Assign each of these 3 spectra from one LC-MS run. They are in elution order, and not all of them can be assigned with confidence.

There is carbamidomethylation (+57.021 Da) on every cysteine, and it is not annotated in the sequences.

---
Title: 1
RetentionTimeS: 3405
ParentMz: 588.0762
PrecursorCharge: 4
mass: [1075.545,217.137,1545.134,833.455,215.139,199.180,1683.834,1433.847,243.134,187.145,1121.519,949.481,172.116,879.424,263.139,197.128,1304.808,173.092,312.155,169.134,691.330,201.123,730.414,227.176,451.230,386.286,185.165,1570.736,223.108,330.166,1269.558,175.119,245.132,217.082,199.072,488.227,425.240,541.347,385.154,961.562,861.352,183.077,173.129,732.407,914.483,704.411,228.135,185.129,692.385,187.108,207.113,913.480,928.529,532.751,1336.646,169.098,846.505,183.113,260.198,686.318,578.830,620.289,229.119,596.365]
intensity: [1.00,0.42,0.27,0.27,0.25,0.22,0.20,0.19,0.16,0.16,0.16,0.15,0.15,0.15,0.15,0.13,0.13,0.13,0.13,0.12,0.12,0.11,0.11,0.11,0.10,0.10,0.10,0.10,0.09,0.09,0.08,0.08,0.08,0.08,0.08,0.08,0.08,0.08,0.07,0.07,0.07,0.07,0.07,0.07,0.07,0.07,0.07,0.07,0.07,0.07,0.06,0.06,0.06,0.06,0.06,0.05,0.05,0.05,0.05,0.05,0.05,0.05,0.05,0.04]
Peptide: TAEEINASVELVDRPIHLTLK at M+1 (prob. 75%)
Peak identities: y_2 +LK = 260.198; y_10++ = 596.365; y_11 +L = 1304.808; y_12 +E = 1433.847; b_2 +TA = 173.092

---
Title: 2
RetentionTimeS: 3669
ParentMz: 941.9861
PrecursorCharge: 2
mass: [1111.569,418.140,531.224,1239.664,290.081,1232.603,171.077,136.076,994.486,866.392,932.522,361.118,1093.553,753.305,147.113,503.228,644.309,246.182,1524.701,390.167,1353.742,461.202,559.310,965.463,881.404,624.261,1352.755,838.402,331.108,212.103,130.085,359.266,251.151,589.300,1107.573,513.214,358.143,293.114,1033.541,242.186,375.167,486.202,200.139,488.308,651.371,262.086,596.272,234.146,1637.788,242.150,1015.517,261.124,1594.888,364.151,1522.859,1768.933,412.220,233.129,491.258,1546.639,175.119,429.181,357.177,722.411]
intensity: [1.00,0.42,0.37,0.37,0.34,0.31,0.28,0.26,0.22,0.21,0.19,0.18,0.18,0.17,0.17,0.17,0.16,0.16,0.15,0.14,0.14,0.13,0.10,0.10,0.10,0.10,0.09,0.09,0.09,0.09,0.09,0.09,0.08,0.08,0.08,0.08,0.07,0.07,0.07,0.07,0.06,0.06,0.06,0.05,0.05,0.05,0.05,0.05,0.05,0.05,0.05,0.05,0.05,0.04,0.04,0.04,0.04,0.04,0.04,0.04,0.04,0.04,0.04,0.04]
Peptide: (+43.01)-DMAGLLKPYEAYELVK (prob. 90%)
Bond coverage: 12 of 15
Peak identities: y_1 +K = 147.113; y_2 +V = 246.182; y_3 +L = 359.266; y_4 +E = 488.308; y_5 +Y = 651.371; y_6 +A = 722.411; y_9 +PYE = 1111.569; y_10 +K = 1239.664; y_11 +L = 1352.755; y_13 +GL = 1522.859; b_2 +(+43.01)-DM = 290.081; b_3 +A = 361.118; b_4 +G = 418.140; b_5 +L = 531.224; b_6 +L = 644.309; b_11 = 1232.603; b_13 +YE = 1524.701; b_14 +L = 1637.788; y_1-NH3 = 130.085; y_9-H2O = 1093.553; b_5-H2O = 513.214; a_2 = 262.086; a_5 = 503.228; int PY-CO = 233.129; int AGL = 242.150; int LK = 242.186; int PY = 261.124; int YE = 293.114; int YEA = 364.151; int PYE = 390.167; int PYEA = 461.202; int PYEAYE = 753.305; Imm-Y = 136.076

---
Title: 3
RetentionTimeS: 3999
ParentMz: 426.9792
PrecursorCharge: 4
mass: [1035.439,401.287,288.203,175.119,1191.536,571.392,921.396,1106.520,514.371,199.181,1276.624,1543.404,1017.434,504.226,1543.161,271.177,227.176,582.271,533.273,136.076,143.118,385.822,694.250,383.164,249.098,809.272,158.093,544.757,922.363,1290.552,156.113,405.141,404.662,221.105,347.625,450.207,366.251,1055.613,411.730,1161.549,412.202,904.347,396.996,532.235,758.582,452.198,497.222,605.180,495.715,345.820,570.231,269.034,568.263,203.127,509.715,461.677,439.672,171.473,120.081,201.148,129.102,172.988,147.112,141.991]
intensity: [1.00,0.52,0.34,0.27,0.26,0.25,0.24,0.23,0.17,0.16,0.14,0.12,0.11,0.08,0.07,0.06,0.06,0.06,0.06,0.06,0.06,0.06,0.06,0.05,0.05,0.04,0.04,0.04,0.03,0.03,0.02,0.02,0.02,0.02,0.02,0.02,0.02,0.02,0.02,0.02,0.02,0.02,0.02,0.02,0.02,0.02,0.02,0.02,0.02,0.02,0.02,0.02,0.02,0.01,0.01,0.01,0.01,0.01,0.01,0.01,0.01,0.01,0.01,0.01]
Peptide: LLDQGIAGDNVGLLLR with a calcium ion in place of two protons (+37.947 Da) (unlocalised) (prob. 90%)
Peak identities: y_1 +R = 175.119; y_2 +L = 288.203; y_3 +L = 401.287; y_3++ = 201.148; y_4 +L = 514.371; y_5 +G = 571.392; y_10++ = 533.273; b_2 +LL = 227.176; b_9 = 921.396; b_10 +N = 1035.439; b_12 +VG = 1191.536; y_1-NH3 = 158.093; y_2-NH3 = 271.177; b_10-H2O = 1017.434; a_2 = 199.181

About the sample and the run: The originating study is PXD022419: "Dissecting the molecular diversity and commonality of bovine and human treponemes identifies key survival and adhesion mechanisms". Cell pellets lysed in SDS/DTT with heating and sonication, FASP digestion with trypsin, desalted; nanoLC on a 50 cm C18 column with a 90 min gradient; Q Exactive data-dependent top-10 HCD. Experimental condition: organism: Treponema phagedenis; material: cell pellet. For digestion, trypsin was used. Recorded on Q Exactive.